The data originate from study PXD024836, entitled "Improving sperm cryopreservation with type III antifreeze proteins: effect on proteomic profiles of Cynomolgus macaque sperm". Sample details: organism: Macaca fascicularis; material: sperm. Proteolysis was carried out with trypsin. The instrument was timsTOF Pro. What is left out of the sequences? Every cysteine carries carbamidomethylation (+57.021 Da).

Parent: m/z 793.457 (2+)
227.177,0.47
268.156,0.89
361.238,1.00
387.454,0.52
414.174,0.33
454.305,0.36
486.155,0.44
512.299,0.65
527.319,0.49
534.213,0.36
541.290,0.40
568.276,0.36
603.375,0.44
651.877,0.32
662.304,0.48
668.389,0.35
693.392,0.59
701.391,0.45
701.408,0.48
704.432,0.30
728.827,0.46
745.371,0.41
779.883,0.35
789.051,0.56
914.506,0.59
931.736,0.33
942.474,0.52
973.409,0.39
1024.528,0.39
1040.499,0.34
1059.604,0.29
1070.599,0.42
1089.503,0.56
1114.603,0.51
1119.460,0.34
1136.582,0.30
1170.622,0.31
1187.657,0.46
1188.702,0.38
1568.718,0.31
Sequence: LATIQQNLTQ[Deamidated]LTLK
How sure: more likely than not, 70%
Observed mass: 1584.899 Da
Peaks accounted for:
- y3, 361.238
- y5, 603.375
- y6, 704.432
- y9, 1059.604
- y10, 1187.657
- y12^2+, 701.408
- b5, 527.319
- y8-NH3, 914.506
- y10-NH3, 1170.622